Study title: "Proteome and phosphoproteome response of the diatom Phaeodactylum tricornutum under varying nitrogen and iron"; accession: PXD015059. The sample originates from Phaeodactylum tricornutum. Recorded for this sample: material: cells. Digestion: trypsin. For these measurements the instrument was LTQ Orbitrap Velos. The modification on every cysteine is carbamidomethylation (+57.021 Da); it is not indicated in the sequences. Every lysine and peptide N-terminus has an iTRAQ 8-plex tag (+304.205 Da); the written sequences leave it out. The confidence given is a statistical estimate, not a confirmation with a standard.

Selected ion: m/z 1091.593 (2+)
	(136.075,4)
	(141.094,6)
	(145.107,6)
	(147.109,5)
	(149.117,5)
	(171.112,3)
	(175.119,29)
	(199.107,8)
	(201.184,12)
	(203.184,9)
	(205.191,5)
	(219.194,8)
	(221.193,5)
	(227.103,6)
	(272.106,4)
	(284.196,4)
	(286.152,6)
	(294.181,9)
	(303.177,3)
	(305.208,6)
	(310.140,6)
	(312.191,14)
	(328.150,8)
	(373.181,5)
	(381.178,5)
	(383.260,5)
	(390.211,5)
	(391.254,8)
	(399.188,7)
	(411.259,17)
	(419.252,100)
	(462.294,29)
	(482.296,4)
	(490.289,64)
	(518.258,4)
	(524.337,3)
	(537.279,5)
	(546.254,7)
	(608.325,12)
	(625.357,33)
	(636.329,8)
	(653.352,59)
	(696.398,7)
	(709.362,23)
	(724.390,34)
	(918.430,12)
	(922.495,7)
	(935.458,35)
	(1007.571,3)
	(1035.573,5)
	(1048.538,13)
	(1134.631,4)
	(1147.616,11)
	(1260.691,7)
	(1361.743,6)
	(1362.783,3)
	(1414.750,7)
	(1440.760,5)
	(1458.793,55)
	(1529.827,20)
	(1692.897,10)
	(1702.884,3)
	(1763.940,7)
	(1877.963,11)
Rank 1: NAYAPTIVLPETAFSQR
ID confidence: 0.99
Theoretical neutral mass: 2181.1737 Da
Intensity explained: 85%
Backbone bonds with an ion: 15 of 16
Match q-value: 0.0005
Protein match: isoleucine--tRNA ligase (PHATRDRAFT_17198, B7FRF4)
Taxon: Phaeodactylum tricornutum
Observed mass: 2181.171 Da
Residues the ladder does not order: P10-E11
Fragment annotation: 419.252 b1 | 490.289 b2 | 653.352 b3 | 1458.793 y13 | 935.458 y8 | 724.390 b4 | 625.357 a3 | 175.119 y1 | 462.294 a2 | 709.362 y6 | 1529.827 y14 | 411.259 internal PTIV | 312.191 internal PTI | 1048.538 y9 | 918.430 y8-17 | 608.325 y5 | 1147.616 y10 | 1692.897 y15 | 294.181 internal PTI-18 | 199.107 internal PT | 391.254 a1 | 328.150 internal PET | 636.329 b3-17 | 399.188 internal PETA | 1763.940 y16 | 1260.691 y11 | 696.398 a4 | 922.495 b6 | 546.254 internal PETAF | 1361.743 y12 | 227.103 internal PE | 286.152 y2-17 | 310.140 internal PET-18 | 537.279 y4 | 390.211 y3 | 373.181 y3-17 | 1440.760 y13-18 | 1035.573 b7 | 136.075 immonium Y | 1134.631 b8 | 171.112 internal PT-28 | 303.177 y2